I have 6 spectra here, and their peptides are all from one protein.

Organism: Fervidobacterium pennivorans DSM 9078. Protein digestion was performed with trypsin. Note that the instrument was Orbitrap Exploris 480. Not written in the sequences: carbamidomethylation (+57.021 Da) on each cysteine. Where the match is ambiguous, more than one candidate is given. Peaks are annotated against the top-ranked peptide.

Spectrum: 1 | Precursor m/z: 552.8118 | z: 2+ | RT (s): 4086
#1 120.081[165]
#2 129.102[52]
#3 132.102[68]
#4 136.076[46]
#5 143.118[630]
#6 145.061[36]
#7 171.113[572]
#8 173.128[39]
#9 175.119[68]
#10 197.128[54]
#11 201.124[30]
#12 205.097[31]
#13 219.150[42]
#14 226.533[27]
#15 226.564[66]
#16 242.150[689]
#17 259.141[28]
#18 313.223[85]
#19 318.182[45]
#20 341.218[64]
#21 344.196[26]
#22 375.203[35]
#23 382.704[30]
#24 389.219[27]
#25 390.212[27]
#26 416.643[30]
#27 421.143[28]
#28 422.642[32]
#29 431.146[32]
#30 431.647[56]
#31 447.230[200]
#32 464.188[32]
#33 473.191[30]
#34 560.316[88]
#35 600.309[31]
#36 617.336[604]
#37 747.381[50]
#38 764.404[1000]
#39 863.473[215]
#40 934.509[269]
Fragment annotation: imm. F 120.08 | a2 143.12 | b2 171.11 | y1 175.12 | int. FG 205.10 | b3 242.15 | y2-NH3 259.14 | a4 313.22 | int. AVF 318.18 | b4 341.22 | int. AVFG 375.20 | y7^2 382.70 | y3 390.21 | y4 447.23 | y5 560.32 | y6-NH3 600.31 | y6 617.34 | y7-NH3 747.38 | y7 764.40 | y8 863.47 | y9 934.51
Peptide: GIAVFGLGNTR
How sure: 0.99

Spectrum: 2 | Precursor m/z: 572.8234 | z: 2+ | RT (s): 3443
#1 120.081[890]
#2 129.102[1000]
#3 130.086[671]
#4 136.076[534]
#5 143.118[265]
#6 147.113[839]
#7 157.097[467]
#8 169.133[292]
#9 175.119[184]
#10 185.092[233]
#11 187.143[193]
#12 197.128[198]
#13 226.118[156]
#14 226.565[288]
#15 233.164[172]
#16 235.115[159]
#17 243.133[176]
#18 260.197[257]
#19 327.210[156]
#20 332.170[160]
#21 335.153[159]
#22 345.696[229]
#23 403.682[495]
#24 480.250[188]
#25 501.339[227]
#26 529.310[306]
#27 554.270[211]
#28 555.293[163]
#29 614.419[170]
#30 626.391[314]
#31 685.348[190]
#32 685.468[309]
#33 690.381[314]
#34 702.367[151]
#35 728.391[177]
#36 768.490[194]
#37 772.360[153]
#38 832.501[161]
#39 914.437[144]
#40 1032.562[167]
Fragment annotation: y1-H2O 129.10 | y1-NH3 130.09 | y1 147.11 | a2 157.10 | b2 185.09 | y2 260.20 | y5 501.34 | y10^2 529.31 | y6 614.42 | y7 685.47 | b8 772.36 | y8 832.50
Peptide: SPQM(ox)ALGAIIK
How sure: 0.99

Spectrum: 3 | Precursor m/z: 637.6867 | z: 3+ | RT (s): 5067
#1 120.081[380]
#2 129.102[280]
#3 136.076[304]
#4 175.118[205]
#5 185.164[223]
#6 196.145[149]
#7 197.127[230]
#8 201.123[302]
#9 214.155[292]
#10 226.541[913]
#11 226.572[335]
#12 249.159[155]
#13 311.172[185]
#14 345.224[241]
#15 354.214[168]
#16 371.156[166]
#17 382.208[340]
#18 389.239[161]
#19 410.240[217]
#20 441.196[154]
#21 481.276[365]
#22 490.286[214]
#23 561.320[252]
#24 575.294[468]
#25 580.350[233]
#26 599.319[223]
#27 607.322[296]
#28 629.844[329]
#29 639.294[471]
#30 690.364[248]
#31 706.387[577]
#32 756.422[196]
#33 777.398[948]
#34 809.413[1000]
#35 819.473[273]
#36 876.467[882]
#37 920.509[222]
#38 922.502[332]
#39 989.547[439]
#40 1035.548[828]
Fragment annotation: y1-H2O 129.10 | int. PNV 311.17 | a4 354.21 | b4 382.21 | y3 389.24 | int. PNVV 410.24 | b5 481.28 | y4 490.29 | y5 561.32 | b6 580.35 | y6 690.36 | y14-H2O^2 756.42 | y7 777.40 | b8 809.41 | y8 876.47 | y17^2 920.51 | b9 922.50 | y9 989.55
Peptide: APNVVVNDIIVSEATIEK
How sure: 0.99

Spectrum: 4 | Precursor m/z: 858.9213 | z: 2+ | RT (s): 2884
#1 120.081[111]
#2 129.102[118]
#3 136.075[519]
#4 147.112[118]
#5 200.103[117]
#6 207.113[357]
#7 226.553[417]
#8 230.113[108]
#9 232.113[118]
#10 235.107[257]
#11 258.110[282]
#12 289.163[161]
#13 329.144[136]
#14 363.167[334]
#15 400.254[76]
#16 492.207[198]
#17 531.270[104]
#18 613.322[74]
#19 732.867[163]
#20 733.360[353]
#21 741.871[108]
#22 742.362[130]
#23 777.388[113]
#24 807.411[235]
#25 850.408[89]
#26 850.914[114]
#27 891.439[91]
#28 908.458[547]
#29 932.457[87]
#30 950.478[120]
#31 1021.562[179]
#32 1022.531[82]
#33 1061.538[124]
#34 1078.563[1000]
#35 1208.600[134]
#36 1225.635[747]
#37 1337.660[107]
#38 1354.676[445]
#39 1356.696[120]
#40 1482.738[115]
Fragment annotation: imm. F 120.08 | y1-H2O 129.10 | imm. Y 136.08 | y1 147.11 | int. AQ 200.10 | a2 207.11 | int. QE-CO 230.11 | b2 235.11 | int. QE 258.11 | int. AQE 329.14 | b3 363.17 | b4 492.21 | y9-NH3^2 531.27 | y10^2 613.32 | y12-H2O^2 732.87 | y12-NH3^2 733.36 | y12^2 741.87 | y13^2 777.39 | y6 807.41 | parent-NH3^2 850.41 | parent-NH3^2 M+1 850.91 | y7-NH3 891.44 | y7 908.46 | y9-NH3 1061.54 | y9 1078.56 | y10-NH3 1208.60 | y10 1225.64 | y11-NH3 1337.66 | y11 1354.68 | y12 1482.74
Peptide: YAQEFGLTNNRFEK
How sure: 0.99

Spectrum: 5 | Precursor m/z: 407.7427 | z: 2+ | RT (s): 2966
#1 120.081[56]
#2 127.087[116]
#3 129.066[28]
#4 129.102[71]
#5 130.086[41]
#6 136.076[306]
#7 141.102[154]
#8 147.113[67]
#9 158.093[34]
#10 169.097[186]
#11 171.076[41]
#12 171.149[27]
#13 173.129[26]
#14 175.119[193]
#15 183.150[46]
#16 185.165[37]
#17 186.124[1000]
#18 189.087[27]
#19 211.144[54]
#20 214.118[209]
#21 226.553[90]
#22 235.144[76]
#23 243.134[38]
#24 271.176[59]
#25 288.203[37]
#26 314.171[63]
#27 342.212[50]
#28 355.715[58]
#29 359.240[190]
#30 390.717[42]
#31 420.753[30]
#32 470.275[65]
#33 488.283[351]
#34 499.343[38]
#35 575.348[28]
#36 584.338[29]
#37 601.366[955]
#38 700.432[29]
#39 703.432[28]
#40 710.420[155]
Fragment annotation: y1-NH3 158.09 | y1 175.12 | a2 186.12 | b2 214.12 | int. LE 243.13 | y2-NH3 271.18 | y2 288.20 | int. LEA 314.17 | y3-NH3 342.21 | y3 359.24 | y4-H2O 470.28 | y4 488.28 | y5-NH3 584.34 | y5 601.37 | y6 700.43
Peptide: NVLEALR
How sure: 0.99

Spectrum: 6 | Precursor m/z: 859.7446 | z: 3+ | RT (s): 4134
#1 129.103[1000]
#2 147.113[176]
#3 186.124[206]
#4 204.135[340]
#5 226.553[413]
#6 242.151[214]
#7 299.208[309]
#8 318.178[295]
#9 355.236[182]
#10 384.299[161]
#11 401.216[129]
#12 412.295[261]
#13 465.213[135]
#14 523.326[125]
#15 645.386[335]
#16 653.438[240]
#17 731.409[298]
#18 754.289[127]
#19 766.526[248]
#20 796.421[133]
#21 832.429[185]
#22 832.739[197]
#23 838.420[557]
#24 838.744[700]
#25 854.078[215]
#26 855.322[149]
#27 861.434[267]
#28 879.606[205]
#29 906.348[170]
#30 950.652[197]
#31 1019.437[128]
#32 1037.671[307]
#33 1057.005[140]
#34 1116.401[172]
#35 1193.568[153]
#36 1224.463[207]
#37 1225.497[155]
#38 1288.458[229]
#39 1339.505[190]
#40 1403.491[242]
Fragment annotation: y1-H2O 129.10 | y1 147.11 | b2 186.12 | y2 204.14 | int. LQ 242.15 | b3 299.21 | y3 318.18 | int. ILQ 355.24 | a4 384.30 | y4-CH4SO 401.22 | b4 412.30 | y4 465.21 | b5-NH3 523.33 | b12^2 645.39 | b6 653.44 | b14^2 731.41 | y6 754.29 | b7 766.53 | parent-NH3^3 854.08 | b8 879.61 | y16^2 906.35 | b9 950.65 | y18^2 1019.44 | b10 1037.67 | b19^2 1057.01 | y9 1116.40 | y11-CH4SO 1224.46 | y11 1288.46 | y12 1403.49
Peptide: KGILQLLLASHDGDCTTCEM(ox)NGK
How sure: 0.99

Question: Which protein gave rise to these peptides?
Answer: Hydrogenase, Fe-only (Ferpe_0862, H9UBT3).

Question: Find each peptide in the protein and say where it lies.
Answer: NVLEALR (18-24), KGILQLLLASHDGDCTTCEMNGK (83-105), YAQEFGLTNNRFEK (111-124), SPQMALGAIIK (319-329), GIAVFGLGNTR (456-466), APNVVVNDIIVSEATIEK (628-645).

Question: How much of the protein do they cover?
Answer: Covered residues: 84/668 (13%).